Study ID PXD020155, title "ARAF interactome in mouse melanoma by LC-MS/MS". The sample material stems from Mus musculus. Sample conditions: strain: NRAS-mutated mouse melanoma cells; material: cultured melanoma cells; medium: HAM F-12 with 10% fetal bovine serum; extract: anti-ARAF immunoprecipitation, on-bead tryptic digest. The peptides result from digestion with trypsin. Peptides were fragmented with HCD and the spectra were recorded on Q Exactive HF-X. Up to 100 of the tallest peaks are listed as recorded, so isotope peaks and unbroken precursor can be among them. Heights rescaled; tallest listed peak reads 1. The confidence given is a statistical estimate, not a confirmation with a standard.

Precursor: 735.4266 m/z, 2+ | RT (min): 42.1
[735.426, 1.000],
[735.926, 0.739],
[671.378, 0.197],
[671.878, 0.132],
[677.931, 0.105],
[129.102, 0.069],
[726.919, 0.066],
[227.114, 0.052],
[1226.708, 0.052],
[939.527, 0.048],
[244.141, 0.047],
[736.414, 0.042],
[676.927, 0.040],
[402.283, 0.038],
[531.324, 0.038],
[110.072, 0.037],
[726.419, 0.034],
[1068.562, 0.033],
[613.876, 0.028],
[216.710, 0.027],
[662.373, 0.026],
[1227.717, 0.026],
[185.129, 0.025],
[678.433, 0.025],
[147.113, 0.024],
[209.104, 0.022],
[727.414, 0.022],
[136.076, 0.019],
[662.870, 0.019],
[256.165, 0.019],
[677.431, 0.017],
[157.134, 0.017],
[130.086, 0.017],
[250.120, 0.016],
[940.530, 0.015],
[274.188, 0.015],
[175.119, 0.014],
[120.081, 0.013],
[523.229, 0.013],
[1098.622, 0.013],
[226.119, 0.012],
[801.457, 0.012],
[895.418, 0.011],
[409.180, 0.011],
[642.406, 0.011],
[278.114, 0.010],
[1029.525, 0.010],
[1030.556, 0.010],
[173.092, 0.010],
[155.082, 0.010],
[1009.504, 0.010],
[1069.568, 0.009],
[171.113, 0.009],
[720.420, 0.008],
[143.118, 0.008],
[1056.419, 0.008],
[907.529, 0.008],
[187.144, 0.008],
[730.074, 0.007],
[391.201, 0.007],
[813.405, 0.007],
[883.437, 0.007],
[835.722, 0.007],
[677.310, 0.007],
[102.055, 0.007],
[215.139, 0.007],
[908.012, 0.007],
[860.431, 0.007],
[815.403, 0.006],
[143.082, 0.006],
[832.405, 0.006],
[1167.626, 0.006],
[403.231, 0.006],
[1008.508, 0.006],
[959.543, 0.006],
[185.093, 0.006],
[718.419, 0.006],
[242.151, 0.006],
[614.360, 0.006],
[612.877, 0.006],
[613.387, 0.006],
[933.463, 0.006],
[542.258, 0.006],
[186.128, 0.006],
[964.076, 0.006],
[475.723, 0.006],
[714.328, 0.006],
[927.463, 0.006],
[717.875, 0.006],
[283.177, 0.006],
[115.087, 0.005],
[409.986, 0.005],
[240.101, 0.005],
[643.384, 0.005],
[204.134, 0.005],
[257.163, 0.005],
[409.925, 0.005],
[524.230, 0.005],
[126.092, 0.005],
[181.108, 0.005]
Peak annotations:
147.113: y1+ +K
402.283: y3+ +VR
531.324: y4+ +E
959.543: y8+
1226.708: y11+ +PVA
244.141: b2+ +SR
939.527: b9+
1068.562: b10+ +E
1167.626: b11+ +V
662.373: b12++ +R
129.102: y1-H2O+
130.086: y1-NH3+
227.114: b2-NH3+
726.419: prec-H2O++
726.919: prec-NH3++
735.426: prec++
102.055: immonium E
662.870: b12++ 13C
727.414: prec-NH3++ 13C
735.926: prec++ 13C
940.530: b9+ 13C
1069.568: b10+ 13C
1227.717: y11+ 13C
Top candidate: SRPVASILDEVRK, probability 95%
Theoretical neutral mass: 1468.8362 Da
Precursor mass error: +1.7 ppm
Matched intensity: 66%
Cleavages seen: 6 of 12
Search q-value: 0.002
Neutral mass: 1468.839 Da